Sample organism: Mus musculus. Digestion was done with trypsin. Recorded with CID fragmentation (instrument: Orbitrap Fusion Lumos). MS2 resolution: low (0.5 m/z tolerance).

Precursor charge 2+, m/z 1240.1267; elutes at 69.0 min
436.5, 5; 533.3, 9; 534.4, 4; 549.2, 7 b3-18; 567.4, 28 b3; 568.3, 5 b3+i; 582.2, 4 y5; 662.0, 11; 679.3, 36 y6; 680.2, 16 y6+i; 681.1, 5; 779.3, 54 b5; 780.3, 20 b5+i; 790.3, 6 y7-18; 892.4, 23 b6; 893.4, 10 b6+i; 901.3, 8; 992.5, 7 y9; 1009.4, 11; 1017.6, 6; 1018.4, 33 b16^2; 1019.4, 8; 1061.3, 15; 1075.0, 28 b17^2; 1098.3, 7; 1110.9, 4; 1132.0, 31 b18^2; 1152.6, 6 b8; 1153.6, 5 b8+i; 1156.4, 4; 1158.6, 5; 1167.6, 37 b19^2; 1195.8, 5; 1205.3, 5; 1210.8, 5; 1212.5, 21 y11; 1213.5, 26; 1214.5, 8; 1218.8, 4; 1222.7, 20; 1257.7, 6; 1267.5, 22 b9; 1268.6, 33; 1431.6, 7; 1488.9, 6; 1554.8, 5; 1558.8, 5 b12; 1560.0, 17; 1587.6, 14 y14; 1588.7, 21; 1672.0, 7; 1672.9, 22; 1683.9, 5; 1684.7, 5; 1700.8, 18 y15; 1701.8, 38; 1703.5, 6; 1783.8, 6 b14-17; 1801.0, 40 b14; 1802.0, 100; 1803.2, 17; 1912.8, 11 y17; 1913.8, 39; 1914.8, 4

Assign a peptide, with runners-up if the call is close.
(+229.16)-HSLPDLPYDYGALEPHINAQ
Chance of being right: 99%

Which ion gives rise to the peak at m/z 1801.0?
The m/z 1801.0 peak is b14, meaning the first 14 residues (HSLPDLPYDYGALE), charge 1+.

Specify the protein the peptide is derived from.
Superoxide dismutase [Mn], mitochondrial (Sod2, P09671), residues 26 to 45.

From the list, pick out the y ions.
y5, y6, y9, y11, y14, y15 and y17.